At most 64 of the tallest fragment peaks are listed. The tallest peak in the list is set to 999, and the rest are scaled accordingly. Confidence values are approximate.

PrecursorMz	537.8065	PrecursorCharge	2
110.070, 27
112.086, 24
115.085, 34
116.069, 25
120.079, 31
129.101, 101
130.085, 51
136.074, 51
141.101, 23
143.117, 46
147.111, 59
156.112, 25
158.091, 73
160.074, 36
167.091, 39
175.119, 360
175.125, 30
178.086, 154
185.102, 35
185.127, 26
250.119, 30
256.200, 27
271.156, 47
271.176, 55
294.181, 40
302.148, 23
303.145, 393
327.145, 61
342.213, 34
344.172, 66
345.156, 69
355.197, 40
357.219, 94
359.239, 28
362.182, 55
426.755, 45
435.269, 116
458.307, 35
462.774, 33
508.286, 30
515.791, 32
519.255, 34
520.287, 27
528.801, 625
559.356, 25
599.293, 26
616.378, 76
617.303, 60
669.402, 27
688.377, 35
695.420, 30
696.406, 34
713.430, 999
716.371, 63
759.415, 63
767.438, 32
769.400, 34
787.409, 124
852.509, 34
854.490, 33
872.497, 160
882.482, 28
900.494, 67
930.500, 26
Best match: (+42.01)-YRPGTVALR
Probability: 99%
Alternatives: none found
Modifications: acetylation on the N-terminus
Molecular formula: C48H79N15O13
Calculated monoisotopic mass: 1073.5982 Da
Error: +0.3 ppm
Order taken from the database: none
Assigned peaks:
* 112.086 = imm(R-NH3)
* 136.074 = imm(Y)
* 158.091 = y1-NH3
* 175.119 = y1
* 178.086 = a1
* 185.127 = AL internal
* 250.119 = b4-NH3++
* 271.176 = y2-NH3
* 342.213 = y3-NH3
* 344.172 = b2-H2O
* 345.156 = b2-NH3
* 355.197 = PGTV internal
* 357.219 = y7++
* 359.239 = y3
* 362.182 = b2
* 426.755 = y8-NH3++
* 435.269 = y8++
* 458.307 = y4
* 528.801 = precursor-H2O++
* 559.356 = y5
* 599.293 = b5-H2O
* 616.378 = y6
* 617.303 = b5
* 688.377 = a6
* 695.420 = y7-H2O
* 696.406 = y7-NH3
* 713.430 = y7
* 716.371 = b6
* 759.415 = a7
* 769.400 = b7-H2O
* 787.409 = b7
* 852.509 = y8-NH3
* 872.497 = a8
* 882.482 = b8-H2O
* 900.494 = b8

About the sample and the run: Organism(s): Homo sapiens. The sample: clinical group: histologically normal; time: adult; material: B cells; extract: SDS-PAGE gel protein fractionation; method: gel fractionation, LTQ Orbitrap Elite; fraction: 24. Proteins were subjected to digestion with trypsin. Fragmentation used: HCD.